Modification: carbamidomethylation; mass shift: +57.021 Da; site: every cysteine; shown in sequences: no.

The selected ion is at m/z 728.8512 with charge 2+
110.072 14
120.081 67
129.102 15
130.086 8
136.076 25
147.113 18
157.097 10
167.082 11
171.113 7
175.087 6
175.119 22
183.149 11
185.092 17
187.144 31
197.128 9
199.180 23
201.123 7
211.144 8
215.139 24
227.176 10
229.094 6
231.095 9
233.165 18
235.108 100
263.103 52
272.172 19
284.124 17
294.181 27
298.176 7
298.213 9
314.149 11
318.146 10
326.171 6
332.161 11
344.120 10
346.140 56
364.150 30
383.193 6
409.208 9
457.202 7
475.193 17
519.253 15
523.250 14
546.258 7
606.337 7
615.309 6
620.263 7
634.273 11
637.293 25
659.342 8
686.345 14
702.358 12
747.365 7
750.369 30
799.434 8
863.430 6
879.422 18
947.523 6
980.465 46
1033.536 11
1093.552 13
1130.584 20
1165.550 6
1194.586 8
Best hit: DFTLTEINNDFK (99%)
PTMs: none | Formula: C65H97N15O23 | Theoretical neutral mass: 1455.6882 Da | Matched intensity: 55% | Cleavages seen: 9 of 11 | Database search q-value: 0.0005 | From protein: Nucleolar protein 14 homolog (LOC118270217, A0A9R0D6I3) | Position in protein: 791-802 | Taxon: Spodoptera frugiperda | Observed mass: 1455.688 Da
Peaks accounted for:
110.072 14 unassigned
120.081 67 immonium F
129.102 15 y1-H2O
130.086 8 y1-NH3
136.076 25 unassigned
147.113 18 y1
157.097 10 unassigned
167.082 11 unassigned
171.113 7 unassigned
175.087 6 unassigned
175.119 22 unassigned
183.149 11 unassigned
185.092 17 unassigned
187.144 31 internal TL-CO
197.128 9 internal TL-H2O
199.180 23 unassigned
201.123 7 unassigned
211.144 8 unassigned
215.139 24 internal TL
227.176 10 unassigned
229.094 6 internal NN
231.095 9 internal TE
233.165 18 unassigned
235.108 100 a2
263.103 52 b2
272.172 19 unassigned
284.124 17 unassigned
294.181 27 y2
298.176 7 unassigned
298.213 9 unassigned
314.149 11 unassigned
318.146 10 unassigned
326.171 6 unassigned
332.161 11 unassigned
344.120 10 internal NND
346.140 56 b3-H2O
364.150 30 b3
383.193 6 unassigned
409.208 9 y3
457.202 7 internal INND
475.193 17 unassigned
519.253 15 unassigned
523.250 14 y4
546.258 7 unassigned
606.337 7 unassigned
615.309 6 unassigned
620.263 7 y5-NH3
634.273 11 unassigned
637.293 25 y5
659.342 8 unassigned
686.345 14 unassigned
702.358 12 unassigned
747.365 7 unassigned
750.369 30 unassigned
799.434 8 unassigned
863.430 6 unassigned
879.422 18 y7
947.523 6 unassigned
980.465 46 y8
1033.536 11 unassigned
1093.552 13 y9
1130.584 20 unassigned
1165.550 6 unassigned
1194.586 8 unassigned

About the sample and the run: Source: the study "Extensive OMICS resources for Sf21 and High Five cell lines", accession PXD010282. The study's record names Spodoptera frugiperda and Trichoplusia ni. Sample details: strain: Sf21; material: cells; extract: tryptic peptides, high pH reversed-phase prefractionated; method: MaxQuant Andromeda peak list, HCD FTMS. Cleaved with trypsin. Fragment m/z values are singly charged equivalents where a charge could be assigned, and as recorded otherwise.